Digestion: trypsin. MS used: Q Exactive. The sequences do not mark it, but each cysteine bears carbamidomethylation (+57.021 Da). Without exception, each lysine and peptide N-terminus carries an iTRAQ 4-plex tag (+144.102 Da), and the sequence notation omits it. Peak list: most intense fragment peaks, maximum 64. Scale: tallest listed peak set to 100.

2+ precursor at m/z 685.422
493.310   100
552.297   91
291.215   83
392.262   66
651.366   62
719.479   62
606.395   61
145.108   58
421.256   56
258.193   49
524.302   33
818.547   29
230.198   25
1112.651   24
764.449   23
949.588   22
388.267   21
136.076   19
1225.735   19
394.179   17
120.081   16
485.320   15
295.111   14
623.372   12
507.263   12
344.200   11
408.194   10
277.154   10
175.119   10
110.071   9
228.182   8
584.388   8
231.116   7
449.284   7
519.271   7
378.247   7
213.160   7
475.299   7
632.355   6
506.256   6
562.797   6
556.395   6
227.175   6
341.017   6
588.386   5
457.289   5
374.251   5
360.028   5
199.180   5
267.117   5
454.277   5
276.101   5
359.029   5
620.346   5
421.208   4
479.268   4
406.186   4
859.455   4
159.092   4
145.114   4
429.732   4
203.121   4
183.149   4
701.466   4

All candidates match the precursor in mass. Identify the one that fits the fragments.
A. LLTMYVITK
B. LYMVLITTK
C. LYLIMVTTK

Answer: B
The b and y ions that match come to 4 for A, 14 for B and 8 for C.

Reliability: near certain
Ions assigned: y1 291.215, y2 392.262, y3 493.310, y4 606.395, y5 719.479, y6 818.547, y7 949.588, y7++ 475.299, y8 1112.651, b1 258.193, b2 421.256, b3 552.297, b4 651.366, b5 764.449, y2-H2O 374.251, y4-H2O 588.386, y5-H2O 701.466, a1 230.198, a3 524.302, a4 623.372, LI-CO internal 199.180, MV-CO internal 203.121, VL internal 213.160, LI internal 227.175, MV internal 231.116, YM-CO internal 267.117, YM internal 295.111, MVL internal 344.200, YMV internal 394.179, YMVL internal 507.263, imm Y 136.076, intact tag 145.108